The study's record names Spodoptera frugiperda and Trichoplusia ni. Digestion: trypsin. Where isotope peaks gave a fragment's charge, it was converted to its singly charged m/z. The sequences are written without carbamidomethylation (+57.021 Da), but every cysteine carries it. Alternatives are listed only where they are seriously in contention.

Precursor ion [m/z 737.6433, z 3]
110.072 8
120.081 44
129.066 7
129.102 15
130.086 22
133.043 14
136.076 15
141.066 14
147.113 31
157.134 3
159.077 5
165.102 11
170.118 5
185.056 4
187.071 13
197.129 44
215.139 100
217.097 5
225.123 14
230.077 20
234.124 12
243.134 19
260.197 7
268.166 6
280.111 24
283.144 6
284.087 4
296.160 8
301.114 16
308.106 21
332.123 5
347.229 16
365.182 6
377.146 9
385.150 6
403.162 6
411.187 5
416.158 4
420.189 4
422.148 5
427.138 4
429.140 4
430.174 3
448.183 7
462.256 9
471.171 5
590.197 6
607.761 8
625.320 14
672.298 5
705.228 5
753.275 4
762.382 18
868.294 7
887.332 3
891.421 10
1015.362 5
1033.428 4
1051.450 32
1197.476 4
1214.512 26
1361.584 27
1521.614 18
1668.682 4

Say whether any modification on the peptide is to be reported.
No modifications to list.

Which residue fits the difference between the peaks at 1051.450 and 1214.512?
The observed gap, 163.062, agrees with the residue mass of tyrosine (Y), 163.063.

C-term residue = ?
K (lysine).

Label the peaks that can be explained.
147.113 -> y1; 260.197 -> y2; 347.229 -> y3; 462.256 -> y4; 625.320 -> y5; 762.382 -> y6; 891.421 -> y7; 1051.450 -> y8; 1214.512 -> y9; 607.761 -> y9(2+); 1361.584 -> y10; 1521.614 -> y11; 1668.682 -> y12; 243.134 -> b2; 129.102 -> y1-H2O; 130.086 -> y1-NH3; 225.123 -> b2-H2O; 296.160 -> b3-H2O; 411.187 -> b4-H2O; 672.298 -> b6-H2O; 215.139 -> a2; 159.077 -> AD-CO internal; 187.071 -> AD internal; 230.077 -> DN internal; 280.111 -> FC-CO internal; 301.114 -> ADN internal; 308.106 -> FC internal; 377.146 -> DNF internal; 416.158 -> HYD internal; 422.148 -> NFC internal; 427.138 -> CEH internal; 430.174 -> EHY internal; 448.183 -> ADNF internal; 471.171 -> CFY internal; 110.072 -> H immonium; 120.081 -> F immonium; 133.043 -> C(cam) immonium; 136.076 -> Y immonium

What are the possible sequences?
ELADNFCFYCEHYDSIK - 0.99